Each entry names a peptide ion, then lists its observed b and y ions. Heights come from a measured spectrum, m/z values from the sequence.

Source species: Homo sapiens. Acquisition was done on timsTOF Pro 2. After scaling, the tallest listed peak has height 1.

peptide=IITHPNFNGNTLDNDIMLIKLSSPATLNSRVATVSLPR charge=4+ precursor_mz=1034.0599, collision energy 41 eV
(465.282, 0.134) b4,(562.335, 0.146) b5,(791.457, 0.134) y15²⁺
(833.895, 0.134) b15²⁺,(890.437, 0.122) b16²⁺,(935.031, 1.000) y18²⁺
(994.510, 0.415) b9,(999.079, 0.622) y19²⁺,(1055.621, 0.488) y20²⁺
(1069.041, 0.622) b19²⁺,(1112.163, 0.305) y21²⁺,(1177.683, 0.342) y22²⁺
(1189.630, 0.256) b21²⁺,(1234.225, 0.622) y23²⁺

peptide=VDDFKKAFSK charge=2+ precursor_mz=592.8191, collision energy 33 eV
(330.130, 0.648) b3,(452.250, 0.406) y4,(580.345, 0.703) y5
(804.425, 0.595) b7,(855.509, 1.000) y7,(951.493, 0.270) b8
(970.536, 0.270) y8,(1038.526, 0.946) b9

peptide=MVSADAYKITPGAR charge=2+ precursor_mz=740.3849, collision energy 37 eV
(318.148, 0.308) b3,(389.185, 0.275) b4,(400.230, 0.549) y4
(501.278, 0.637) y5,(504.212, 0.615) b5,(575.249, 1.000) b6
(614.362, 0.901) y6,(742.457, 0.297) y7,(905.520, 0.561) y8
(976.557, 0.264) y9,(979.492, 0.132) b9,(1080.539, 0.143) b10
(1091.584, 0.648) y10,(1162.621, 0.242) y11,(1249.654, 0.527) y12
(1348.722, 0.110) y13

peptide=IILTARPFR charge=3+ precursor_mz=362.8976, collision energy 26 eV
(227.175, 0.579) b2,(323.693, 1.000) y5²⁺,(419.240, 0.386) y3
(430.759, 0.421) y7²⁺,(487.301, 0.228) y8²⁺

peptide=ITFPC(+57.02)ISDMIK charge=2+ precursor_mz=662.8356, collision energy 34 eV
(391.237, 0.426) y3,(506.264, 0.164) y4,(593.296, 0.328) y5
(706.380, 1.000) y6,(866.411, 0.639) y7,(963.464, 0.606) y8
(1110.532, 0.721) y9,(1211.580, 0.426) y10

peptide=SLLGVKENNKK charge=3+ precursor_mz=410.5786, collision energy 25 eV
(201.123, 0.550) b2,(275.208, 0.186) y2,(380.719, 0.643) y6²⁺
(389.251, 0.186) y3,(421.243, 0.150) b8²⁺,(430.253, 0.386) y7²⁺
(458.764, 1.000) y8²⁺,(478.264, 0.329) b9²⁺,(503.294, 0.271) y4
(515.306, 0.793) y9²⁺,(542.311, 0.386) b10²⁺,(571.848, 0.307) y10²⁺
(632.336, 0.943) y5,(760.431, 0.193) y6,(859.500, 0.157) y7
(916.521, 0.407) y8

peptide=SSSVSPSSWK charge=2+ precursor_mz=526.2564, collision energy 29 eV
(262.103, 0.348) b3,(333.192, 0.081) y2,(361.172, 0.163) b4
(420.224, 0.237) y3,(507.256, 0.252) y4,(604.309, 1.000) y5
(691.341, 0.533) y6,(790.409, 0.400) y7,(877.441, 0.385) y8

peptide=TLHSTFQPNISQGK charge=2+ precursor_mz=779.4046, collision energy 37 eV
(332.193, 0.450) y3,(352.198, 0.471) b3,(419.225, 1.000) y4
(439.230, 0.450) b4,(532.309, 0.307) y5,(540.278, 0.400) b5
(687.346, 0.243) b6,(743.405, 0.350) y7,(815.405, 0.336) b7
(871.463, 0.314) y8,(1018.532, 0.357) y9,(1026.500, 0.171) b9
(1119.579, 0.307) y10,(1139.584, 0.264) b10,(1206.611, 0.243) y11
(1226.616, 0.179) b11,(1343.670, 0.150) y12,(1354.675, 0.164) b12
(1411.696, 0.150) b13